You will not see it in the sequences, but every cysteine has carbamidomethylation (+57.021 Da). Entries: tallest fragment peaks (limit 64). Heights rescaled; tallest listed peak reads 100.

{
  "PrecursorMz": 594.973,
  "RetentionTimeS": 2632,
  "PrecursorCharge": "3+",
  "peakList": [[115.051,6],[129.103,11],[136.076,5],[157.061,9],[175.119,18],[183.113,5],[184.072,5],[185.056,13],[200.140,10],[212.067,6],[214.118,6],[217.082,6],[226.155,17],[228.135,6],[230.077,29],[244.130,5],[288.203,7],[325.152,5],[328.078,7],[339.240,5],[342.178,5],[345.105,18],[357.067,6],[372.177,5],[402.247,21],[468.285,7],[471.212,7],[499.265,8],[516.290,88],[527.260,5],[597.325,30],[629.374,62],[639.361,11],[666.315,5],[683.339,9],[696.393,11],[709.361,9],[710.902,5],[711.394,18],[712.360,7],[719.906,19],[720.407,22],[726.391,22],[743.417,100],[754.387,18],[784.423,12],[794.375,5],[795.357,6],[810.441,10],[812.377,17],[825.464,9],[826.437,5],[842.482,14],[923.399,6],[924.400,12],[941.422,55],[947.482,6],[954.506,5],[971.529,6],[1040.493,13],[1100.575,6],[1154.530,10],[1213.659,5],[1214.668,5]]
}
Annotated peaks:
y6 743.417
y4 516.290
y5 629.374
b8 941.422
internal PKLEE 597.325
b2 230.077
y12++ 13C 720.407
y6-NH3 726.391
y3 402.247
y12++ 719.906
y1 175.119
b3 345.105
y12-NH3++ 711.394
b7 812.377
internal PK 226.155
y7 842.482
b9 1040.493
b8-NH3 924.400
internal PKLEEV 696.393
internal NL-CO 200.140
b10 1154.530
b6 683.339
y7-NH3 825.464
y4-NH3 499.265
b3-NH3 328.078
internal PKLE 468.285
y2 288.203
b8++ 471.212
b7-NH3 795.357
internal VN 214.118
b2-H2O 212.067
y8 971.529
y9 1100.575
internal NL 228.135
y10 13C 1214.668
internal PKL 339.240
b6-NH3 666.315
y10 1213.659
y8-NH3 954.506
y12-H2O++ 710.902
b7-H2O 794.375
internal NLN 342.178
internal LEE 372.177
Best candidate: NN[Deamidated]DPKLEEVNLNNIR (85%); alternatively N[Deamidated]NDPKLEEVNLNNIR (10%)
The doubt is over which residue is modified.
Mods: deamidation on N2; Chemical formula: C74H123N23O28; Monoisotopic mass: 1781.8908 Da; Intensity explained: 82%; Bond coverage: 12 of 14; Precursor neutral mass: 1781.897 Da; Residues the ladder does not order: N1-N2, P4-K5

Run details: Species sampled: Homo sapiens. Proteins were proteolysed with trypsin. For these spectra the fragmentation method was HCD.